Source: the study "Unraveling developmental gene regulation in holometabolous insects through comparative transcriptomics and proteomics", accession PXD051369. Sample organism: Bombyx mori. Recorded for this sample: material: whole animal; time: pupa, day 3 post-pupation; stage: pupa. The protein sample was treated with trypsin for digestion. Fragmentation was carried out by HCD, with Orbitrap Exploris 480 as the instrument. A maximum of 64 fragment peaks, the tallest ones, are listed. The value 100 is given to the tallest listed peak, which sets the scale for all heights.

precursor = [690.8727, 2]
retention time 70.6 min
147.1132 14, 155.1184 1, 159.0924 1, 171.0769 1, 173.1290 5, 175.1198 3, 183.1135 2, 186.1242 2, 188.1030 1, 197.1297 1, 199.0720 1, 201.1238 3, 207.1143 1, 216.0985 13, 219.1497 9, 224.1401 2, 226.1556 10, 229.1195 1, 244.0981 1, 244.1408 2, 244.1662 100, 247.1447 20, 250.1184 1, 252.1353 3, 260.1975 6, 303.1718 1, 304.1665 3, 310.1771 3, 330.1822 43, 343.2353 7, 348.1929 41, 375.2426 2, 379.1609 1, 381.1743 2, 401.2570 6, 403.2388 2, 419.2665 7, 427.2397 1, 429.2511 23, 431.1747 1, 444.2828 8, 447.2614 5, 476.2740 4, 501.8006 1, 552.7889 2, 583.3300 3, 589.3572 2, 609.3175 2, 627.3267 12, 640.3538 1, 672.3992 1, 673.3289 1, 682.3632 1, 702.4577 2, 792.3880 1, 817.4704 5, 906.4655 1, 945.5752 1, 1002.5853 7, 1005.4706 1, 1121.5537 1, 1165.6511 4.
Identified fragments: 147.1132 y1 +K; 260.1975 y2 +L; 476.2740 y4 +SE; 589.3572 y5 +I; 817.4704 y7 +DL; 945.5752 y8 +K; 1002.5853 y9 +G; 501.8006 y9++; 1165.6511 y10 +Y; 583.3300 y10++; 640.3538 y11++ +N; 216.0985 b2 +TN; 379.1609 b3 +Y; 792.3880 b7; 1121.5537 b10 +ISE; 199.0720 b2-NH3; 188.1030 a2; 682.3632 parent-NH3++
Peptide candidates:
1. TNYGKDLISELK (confident)
PTMs: none; Chemical formula: C61H101N15O21; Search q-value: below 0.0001; Observed mass: 1379.731 Da